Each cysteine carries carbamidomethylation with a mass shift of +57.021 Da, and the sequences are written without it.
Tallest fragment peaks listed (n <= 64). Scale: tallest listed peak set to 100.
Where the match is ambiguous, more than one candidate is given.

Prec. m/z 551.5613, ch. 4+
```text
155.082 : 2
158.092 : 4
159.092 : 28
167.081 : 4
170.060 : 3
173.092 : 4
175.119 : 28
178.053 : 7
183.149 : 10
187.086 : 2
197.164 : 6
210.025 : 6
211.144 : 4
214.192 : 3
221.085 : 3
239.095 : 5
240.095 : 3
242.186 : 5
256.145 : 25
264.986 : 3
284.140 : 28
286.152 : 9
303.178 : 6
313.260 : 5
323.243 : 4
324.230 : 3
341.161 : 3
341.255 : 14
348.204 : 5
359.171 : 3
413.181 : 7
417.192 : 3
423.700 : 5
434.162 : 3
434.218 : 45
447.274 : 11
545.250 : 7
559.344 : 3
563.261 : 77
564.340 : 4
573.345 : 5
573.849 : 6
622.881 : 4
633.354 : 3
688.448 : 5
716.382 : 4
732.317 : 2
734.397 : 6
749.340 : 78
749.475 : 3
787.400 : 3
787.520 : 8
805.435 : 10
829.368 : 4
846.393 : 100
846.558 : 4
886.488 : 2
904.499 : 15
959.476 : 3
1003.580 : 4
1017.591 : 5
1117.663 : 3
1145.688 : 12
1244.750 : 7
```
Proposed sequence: KIVPLHVWTAVLPWEMQR (near certain)
Identified fragments: 175.119 is y1; 303.178 is y2; 434.218 is y3; 563.261 is y4; 749.340 is y5; 846.393 is y6; 423.700 is y6++; 959.476 is y7; 242.186 is b2; 341.255 is b3; 688.448 is b6; 787.520 is b7; 1145.688 is b10; 573.345 is b10++; 1244.750 is b11; 622.881 is b11++; 158.092 is y1-NH3; 286.152 is y2-NH3; 417.192 is y3-NH3; 545.250 is y4-H2O; 732.317 is y5-NH3; 829.368 is y6-NH3; 323.243 is b3-H2O; 324.230 is b3-NH3; 211.144 is b4-NH3++; 564.340 is b10-H2O++; 214.192 is a2; 313.260 is a3; 155.082 is int. TA-H2O; 173.092 is int. TA; 256.145 is int. PW-CO; 284.140 is int. PW; 341.161 is int. WTA-H2O; 348.204 is int. PLH; 359.171 is int. WTA; 413.181 is int. PWE; 447.274 is int. VPLH; 633.354 is int. PLHVW; 734.397 is int. PLHVWT; 159.092 is immonium W; 573.849 is b10++ isotope

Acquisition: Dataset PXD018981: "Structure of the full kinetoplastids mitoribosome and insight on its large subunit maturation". Organisms in this study: Leishmania tarentolae and Trypanosoma cruzi cruzi. Proteins were subjected to digestion with trypsin. Instrument = Q Exactive; fragmentation = HCD.